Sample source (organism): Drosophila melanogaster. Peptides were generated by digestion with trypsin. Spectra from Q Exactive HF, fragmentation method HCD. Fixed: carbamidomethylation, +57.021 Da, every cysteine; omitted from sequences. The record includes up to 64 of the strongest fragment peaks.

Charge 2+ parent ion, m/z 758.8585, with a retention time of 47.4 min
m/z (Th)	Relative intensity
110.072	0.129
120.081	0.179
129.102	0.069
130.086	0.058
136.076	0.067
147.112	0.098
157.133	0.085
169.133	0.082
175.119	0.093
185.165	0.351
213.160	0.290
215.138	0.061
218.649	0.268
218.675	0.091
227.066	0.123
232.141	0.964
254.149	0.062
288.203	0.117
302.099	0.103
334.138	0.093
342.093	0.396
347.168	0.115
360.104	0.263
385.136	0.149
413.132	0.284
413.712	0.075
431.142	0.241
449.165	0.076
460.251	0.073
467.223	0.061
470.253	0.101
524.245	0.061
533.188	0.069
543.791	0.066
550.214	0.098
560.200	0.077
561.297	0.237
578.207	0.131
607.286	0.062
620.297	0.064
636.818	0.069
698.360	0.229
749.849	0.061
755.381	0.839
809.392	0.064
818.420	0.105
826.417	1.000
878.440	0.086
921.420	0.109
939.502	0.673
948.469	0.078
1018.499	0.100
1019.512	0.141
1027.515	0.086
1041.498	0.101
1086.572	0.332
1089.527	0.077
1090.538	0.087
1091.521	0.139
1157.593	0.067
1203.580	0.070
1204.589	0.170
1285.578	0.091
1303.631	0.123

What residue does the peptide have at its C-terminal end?
Arginine [R].

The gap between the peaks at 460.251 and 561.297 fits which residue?
The step is 101.046; threonine (T) has residue mass 101.048 and matches it.

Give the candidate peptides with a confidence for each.
EDDAFLAGHTIDGR
Conf.: very strong, 99%

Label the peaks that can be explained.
{"y1 +R": 175.12, "y2 +G": 232.14, "y3 +D": 347.17, "y4 +I": 460.25, "y5 +T": 561.30, "y6 +H": 698.36, "y7 +G": 755.38, "y8 +A": 826.42, "y8^2+": 413.71, "y9 +L": 939.50, "y9^2+": 470.25, "y10 +F": 1086.57, "y10^2+": 543.79, "y11 +A": 1157.59, "y12^2+ +D": 636.82, "b3 +EDD": 360.10, "b4 +A": 431.14, "b5 +F": 578.21, "b12": 1285.58, "y8-17": 809.39, "b2-18": 227.07, "b3-18": 342.09, "b4-18": 413.13, "b5-18": 560.20, "a5": 550.21, "p-18^2+": 749.85, "internal TI": 215.14, "internal DDA": 302.10, "internal DAF": 334.14, "internal DDAF": 449.17, "internal HTID": 467.22, "imm(H)": 110.07, "imm(F)": 120.08}

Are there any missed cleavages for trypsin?
It has none.

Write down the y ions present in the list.
y1, y2, y3, y4, y5, y6, y7, y8, y9, y10, y11 and y12.

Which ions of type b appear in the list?
b3, b4, b5 and b12.

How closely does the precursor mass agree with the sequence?
Computed m/z 758.8550, giving +4.7 ppm error.